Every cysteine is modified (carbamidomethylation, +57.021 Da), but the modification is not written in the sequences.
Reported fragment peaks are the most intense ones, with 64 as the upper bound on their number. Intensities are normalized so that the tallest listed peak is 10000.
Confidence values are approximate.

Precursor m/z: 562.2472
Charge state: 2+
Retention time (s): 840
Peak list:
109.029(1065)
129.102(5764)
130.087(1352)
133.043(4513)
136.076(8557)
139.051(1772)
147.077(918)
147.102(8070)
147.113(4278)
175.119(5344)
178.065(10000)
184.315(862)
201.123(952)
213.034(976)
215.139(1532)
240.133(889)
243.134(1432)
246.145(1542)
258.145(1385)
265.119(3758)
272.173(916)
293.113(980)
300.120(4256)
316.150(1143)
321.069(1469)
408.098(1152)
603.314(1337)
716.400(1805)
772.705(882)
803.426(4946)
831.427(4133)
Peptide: CCSLQEAQK (0.98)
Monoisotopic mass: 1122.4798 Da; Mass error: +0.1 ppm; Share of listed intensity explained: 32%; Cleavages seen: 4 of 8
Peak labels: {"y1": 147.113, "y5": 603.314, "y6": 716.400, "y7": 803.426, "b2": 321.069, "b3": 408.098, "y1-H2O": 129.102, "y1-NH3": 130.087, "y2-NH3": 258.145, "a1": 133.043}

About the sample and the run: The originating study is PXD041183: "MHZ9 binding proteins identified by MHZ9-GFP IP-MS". Taxonomy: Oryza sativa. Conditions of this sample: material: etiolated seedlings; treatment: ethylene; dose: 10 μL/L; time: 8 h ethylene, 2-day-old seedlings; extract: GFP-Trap immunoprecipitation. Digestion of the proteins employed trypsin. The mass spectrometer was Q Exactive.